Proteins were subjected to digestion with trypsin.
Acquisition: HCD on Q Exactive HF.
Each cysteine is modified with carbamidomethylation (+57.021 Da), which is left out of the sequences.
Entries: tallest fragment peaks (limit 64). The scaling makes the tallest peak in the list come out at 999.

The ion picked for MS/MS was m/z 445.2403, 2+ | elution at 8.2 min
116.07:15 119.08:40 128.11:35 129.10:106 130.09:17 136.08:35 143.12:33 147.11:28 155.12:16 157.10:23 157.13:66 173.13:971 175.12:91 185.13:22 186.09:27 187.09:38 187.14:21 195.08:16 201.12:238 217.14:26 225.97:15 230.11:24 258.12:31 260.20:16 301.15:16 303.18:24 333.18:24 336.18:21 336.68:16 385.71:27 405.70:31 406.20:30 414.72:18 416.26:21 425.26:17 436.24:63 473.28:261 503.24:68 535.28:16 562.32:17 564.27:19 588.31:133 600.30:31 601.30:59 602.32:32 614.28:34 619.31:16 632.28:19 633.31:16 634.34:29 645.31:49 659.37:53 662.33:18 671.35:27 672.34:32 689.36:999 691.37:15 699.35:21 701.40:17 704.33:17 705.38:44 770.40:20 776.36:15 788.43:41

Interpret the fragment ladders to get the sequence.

Given a precursor m/z of 445.2403 and a charge of 2+, the neutral mass equals 888.466 Da.

y series from the C-terminal end, starting value H2O + H+ (19.018):
y1 175.12: +156.10 = R
y2 303.18: +128.06 = Q
y3 416.26: +113.08 = L/I
y4 473.28: +57.02 = G
y5 588.31: +115.03 = D
y6 689.36: +101.05 = T
y7 788.43: +99.07 = V
The last y ion falls 101.04 short of MH+, which corresponds to T

Peptide matched to the spectrum: TVTDGLQR, computed mass 888.466 Da. Note that the steps do not separate L from I.

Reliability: 99%
Annotated peaks:
  173.13 a(2)
  175.12 y(1)
  201.12 b(2)
  303.18 y(2)
  336.18 y(6)-H2O++
  385.71 y(7)-H2O++
  416.26 y(3)
  436.24 prec-H2O++
  473.28 y(4)
  588.31 y(5)
  671.35 y(6)-H2O
  689.36 y(6)
  788.43 y(7)